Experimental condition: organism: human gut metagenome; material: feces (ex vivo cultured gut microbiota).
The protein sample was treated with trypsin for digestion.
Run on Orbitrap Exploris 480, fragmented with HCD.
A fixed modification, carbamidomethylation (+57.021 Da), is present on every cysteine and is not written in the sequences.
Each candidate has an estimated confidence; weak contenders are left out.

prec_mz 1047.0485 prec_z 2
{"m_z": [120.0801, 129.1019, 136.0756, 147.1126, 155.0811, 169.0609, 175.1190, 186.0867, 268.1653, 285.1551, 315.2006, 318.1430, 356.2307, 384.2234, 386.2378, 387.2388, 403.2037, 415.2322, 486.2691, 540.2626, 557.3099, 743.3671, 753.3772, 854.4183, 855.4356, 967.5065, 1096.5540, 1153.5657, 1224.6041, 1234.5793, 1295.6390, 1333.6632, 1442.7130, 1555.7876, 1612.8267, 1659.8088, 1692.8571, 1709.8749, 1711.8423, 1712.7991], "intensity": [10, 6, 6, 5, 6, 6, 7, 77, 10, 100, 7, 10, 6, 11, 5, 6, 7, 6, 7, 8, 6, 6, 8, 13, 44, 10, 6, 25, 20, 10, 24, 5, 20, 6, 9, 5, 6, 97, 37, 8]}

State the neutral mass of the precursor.
In daltons, 2092.082, from (m/z − 1.00728) × 2.

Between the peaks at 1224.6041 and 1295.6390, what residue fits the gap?
Peak-to-peak difference 71.0349; matches alanine (A), residue mass 71.0371.

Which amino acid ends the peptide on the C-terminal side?
Arginine, i.e. R.

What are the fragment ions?
y1: 175.1190
y4: 403.2037
y5: 540.2626
y8: 753.3772
y9: 854.4183
y10: 967.5065
y11: 1096.5540
y12: 1153.5657
y13: 1224.6041
y14: 1295.6390
y15: 1442.7130
y16: 1555.7876
y17: 1612.8267
y18: 1709.8749
y18^2: 855.4356
b2: 186.0867
b3: 285.1551
b4: 384.2234
y18-NH3: 1692.8571
b2-NH3: 169.0609
a4: 356.2307
int PG: 155.0811
int PGL: 268.1653
int PGLF: 415.2322
int PGLFA: 486.2691
int PGLFAA: 557.3099
immonium F: 120.0801

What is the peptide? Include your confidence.
GQVVPGLFAAGEITGGVHGGNR, probability 0.99